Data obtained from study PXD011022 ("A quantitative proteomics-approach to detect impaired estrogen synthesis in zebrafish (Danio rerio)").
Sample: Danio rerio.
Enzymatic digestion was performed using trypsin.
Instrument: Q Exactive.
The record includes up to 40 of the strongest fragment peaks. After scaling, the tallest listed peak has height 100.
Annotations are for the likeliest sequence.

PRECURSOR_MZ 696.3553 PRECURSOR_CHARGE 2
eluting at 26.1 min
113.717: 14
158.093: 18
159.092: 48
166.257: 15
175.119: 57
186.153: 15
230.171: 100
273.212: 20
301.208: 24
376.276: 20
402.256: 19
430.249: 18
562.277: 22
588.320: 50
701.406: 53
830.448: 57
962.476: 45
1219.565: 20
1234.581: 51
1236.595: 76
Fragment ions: 158.093 y1-17, 159.092 W immonium, 175.119 y1, 230.171 intact tag, 273.212 a1, 301.208 b1, 402.256 a2, 430.249 b2, 562.277 y4, 588.320 b4, 701.406 b5, 830.448 b6, 962.476 y8
Likeliest peptide: (+229.16)-AETGLENSWR
Match probability: 99%
Modifications: a TMT 6/10/11-plex tag on the N-terminus; Formula: C57[13C]4H95N16[15N]O20; Calculated monoisotopic mass: 1390.7044 Da; Precursor mass error: -6.0 ppm; Bonds covered: 6 of 9; From protein: Alanine--glyoxylate aminotransferase (agxtb, Q6PHK4); Position in protein: 311-320; Taxon: Danio rerio; Precursor neutral mass: 1390.696 Da